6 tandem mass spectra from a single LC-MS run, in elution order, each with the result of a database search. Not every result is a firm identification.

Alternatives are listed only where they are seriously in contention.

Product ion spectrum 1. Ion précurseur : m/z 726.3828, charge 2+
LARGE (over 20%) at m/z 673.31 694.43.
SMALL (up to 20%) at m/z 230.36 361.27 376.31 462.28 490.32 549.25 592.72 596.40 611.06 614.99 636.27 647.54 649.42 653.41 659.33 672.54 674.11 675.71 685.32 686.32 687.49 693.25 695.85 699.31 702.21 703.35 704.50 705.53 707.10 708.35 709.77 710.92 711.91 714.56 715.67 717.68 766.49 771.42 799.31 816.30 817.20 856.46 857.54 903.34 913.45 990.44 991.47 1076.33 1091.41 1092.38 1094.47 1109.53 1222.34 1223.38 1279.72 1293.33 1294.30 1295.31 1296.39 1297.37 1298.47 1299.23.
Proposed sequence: (tmt)-MTSSYGGYK(tmt)
Reliability: high
Close rivals: nothing close
Precursor neutral mass: 1450.751 Da
Fragment annotation: 1091.41 (y8); 653.41 (y4); 816.30 (y5); 1092.38 (y8 isotope); 903.34 (y6); 990.44 (y7); 361.27 (b1); 376.31 (y1); 596.40 (y3); 913.45 (b7); 1076.33 (b8); 991.47 (y7 isotope); 462.28 (b2); 856.46 (b6); 857.54 (b6 isotope); 817.20 (y5 isotope)

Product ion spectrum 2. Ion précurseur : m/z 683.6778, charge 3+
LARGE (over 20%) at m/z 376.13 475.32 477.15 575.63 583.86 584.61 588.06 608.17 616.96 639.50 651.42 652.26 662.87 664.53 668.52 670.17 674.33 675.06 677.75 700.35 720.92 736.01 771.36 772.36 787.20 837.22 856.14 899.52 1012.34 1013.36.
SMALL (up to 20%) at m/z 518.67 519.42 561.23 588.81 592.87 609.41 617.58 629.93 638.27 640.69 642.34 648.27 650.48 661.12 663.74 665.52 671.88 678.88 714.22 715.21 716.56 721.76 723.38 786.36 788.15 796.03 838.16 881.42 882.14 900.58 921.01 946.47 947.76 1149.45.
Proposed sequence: (tmt)-NNYPYMHQYMTK(tmt) picked at isotope +1
Reliability: very high
Close rivals: nothing close
Precursor neutral mass: 2048.012 Da (M+1 peak)
Fragment annotation: 639.50 (b8^2); 771.36 (y4); 376.13 (y1); 608.17 (y3); 772.36 (y4 isotope); 720.92 (b9^2); 575.63 (b7^2); 1012.34 (b6); 477.15 (y2); 837.22 (b11^2); 881.42 (b5 or y5-18); 518.67 (y6^2); 796.03 (y10^2); 1149.45 (b7); 786.36 (b10^2); 714.22 (y9^2)

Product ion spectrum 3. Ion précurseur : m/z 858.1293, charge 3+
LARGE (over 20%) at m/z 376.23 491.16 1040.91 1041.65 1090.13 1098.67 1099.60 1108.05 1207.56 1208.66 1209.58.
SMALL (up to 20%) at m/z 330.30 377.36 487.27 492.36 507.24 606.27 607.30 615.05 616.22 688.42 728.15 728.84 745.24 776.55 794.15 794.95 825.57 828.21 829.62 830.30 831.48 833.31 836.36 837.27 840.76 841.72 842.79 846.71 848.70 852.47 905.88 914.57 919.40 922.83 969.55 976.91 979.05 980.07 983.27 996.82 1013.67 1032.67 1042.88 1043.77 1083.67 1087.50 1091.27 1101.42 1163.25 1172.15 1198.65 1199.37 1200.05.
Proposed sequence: (tmt)-QEQLQLINNQLREEDDK(tmt) picked at isotope +1
Reliability: high
Close rivals: nothing close
Precursor neutral mass: 2571.366 Da (M+1 peak)
Fragment annotation: 1098.67 (b16^2); 1040.91 (b15^2); 376.23 (y1); 491.16 (y2); 1108.05 (y16^2); 487.27 (b2); 979.05 (y14^2); 922.83 (y13^2); 969.55 (b6); 983.27 (b14^2); 745.24 (y10^2); 688.42 (y9^2); 330.30 (a1); 606.27 (y3); 776.55 (b11^2); 377.36 (y1 isotope); 728.15 (b4)

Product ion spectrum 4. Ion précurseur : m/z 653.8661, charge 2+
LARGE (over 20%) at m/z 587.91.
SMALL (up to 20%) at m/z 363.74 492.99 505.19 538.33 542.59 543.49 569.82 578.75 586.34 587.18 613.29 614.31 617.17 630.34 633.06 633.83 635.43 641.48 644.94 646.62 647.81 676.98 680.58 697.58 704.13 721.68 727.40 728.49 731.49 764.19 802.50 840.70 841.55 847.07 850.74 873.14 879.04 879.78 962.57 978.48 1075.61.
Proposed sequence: (tmt)-VTSLTAC(cam)LVN
Reliability: high
Close rivals: nothing close
Precursor neutral mass: 1305.718 Da
Fragment annotation: 802.50 (b6); 1075.61 (b8); 644.94 (prec-18^2); 505.19 (y4); 962.57 (b7); 630.34 (b4)

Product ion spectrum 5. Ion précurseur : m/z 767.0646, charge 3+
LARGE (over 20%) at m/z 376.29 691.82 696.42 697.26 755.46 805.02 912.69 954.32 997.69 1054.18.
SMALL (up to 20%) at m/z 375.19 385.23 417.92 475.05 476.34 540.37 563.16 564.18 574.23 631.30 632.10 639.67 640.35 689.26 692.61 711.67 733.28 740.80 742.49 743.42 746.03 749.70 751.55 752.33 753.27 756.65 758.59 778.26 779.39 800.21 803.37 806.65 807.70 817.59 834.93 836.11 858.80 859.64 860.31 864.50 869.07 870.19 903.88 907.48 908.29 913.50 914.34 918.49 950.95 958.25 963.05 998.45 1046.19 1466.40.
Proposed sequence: (tmt)-GSSLSGSLC(cam)SLLESQSTSLR picked at isotope +1
Reliability: low
Close rivals: (tmt)-GSSLSGSLC(cam)SLLESQ(deam)STSLR (low)
The 1 Da shift has two readings: isotope or deamidation.
Precursor neutral mass: 2298.172 Da (M+1 peak)
Fragment annotation, assuming the first: 696.42 (b12^2); 375.19 (y3); 859.64 (b15-18^2); 563.16 (y5); 476.34 (y4); 574.23 (b4); 918.49 (b8); 778.26 (y7); 907.48 (y8); 639.67 (b11^2)

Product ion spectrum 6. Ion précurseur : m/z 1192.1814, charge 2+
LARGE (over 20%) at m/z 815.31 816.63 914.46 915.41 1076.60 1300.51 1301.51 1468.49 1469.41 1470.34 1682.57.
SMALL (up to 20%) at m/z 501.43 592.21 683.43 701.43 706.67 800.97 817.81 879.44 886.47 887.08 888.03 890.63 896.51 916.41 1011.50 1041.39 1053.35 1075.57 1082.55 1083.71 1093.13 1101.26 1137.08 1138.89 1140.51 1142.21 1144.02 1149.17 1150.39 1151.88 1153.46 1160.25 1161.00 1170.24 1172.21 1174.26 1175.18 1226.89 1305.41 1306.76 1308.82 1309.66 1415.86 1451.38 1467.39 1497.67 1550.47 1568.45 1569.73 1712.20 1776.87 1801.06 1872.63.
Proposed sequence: (tmt)-TGISLNVPAPQPLC(cam)ISEK(tmt) picked at isotope +1
Reliability: high
Close rivals: nothing close
Precursor neutral mass: 2382.348 Da (M+1 peak)
Fragment annotation: 914.46 (b7); 1468.49 (y11); 915.41 (b7 isotope); 815.31 (b6); 1300.51 (y9); 1082.55 (b9); 701.43 (b5); 683.43 (b5-18); 896.51 (b7-18); 1011.50 (b8); 886.47 (a7); 1075.57 (y7); 501.43 (b3); 592.21 (y3); 1776.87 (y14-18)

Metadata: Organisms in this study: Homo sapiens and Mus musculus. Sample conditions: material: hippocampus; tmt channels: Ubqln2 knockout and wild type littermates mixed; method: TMT10-plex SPS-MS3, Orbitrap Fusion; fraction: 1. Digestion protease: trypsin. Peptides were fragmented with CID. Low-resolution MS/MS; allow 0.5 m/z on fragment masses.